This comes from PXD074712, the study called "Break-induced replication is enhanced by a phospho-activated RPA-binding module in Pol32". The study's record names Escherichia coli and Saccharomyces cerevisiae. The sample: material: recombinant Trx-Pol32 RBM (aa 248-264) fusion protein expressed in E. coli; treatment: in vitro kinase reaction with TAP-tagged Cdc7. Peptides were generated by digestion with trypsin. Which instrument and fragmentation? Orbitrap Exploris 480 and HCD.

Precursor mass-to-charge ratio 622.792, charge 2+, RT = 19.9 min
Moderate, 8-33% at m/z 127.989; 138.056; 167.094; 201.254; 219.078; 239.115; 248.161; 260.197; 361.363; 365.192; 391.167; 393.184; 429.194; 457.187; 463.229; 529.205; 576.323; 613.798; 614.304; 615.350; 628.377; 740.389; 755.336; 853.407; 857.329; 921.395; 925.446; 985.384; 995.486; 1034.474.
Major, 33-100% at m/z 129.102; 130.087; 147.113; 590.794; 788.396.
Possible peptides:
1. AM(ox)THPDGMQIK (99%)
Molecular formula: C51H85N15O17S2; Calculated monoisotopic mass: 1243.5689 Da; Share of listed intensity explained: 69%; Cleavages seen: 7 of 10
Annotation: 129.102 (y1-H2O); 130.087 (y1-NH3); 147.113 (y1); 219.078 (b2); 239.115 (TH internal); 260.197 (y2); 429.194 (a4); 457.187 (b4); 463.229 (y8(2+)); 529.205 (PDGMQ internal); 576.323 (y5); 590.794 (prec-CH4SO(2+)); 788.396 (y7); 857.329 (b8); 925.446 (y8); 985.384 (b9); 1034.474 (b10-CH4SO)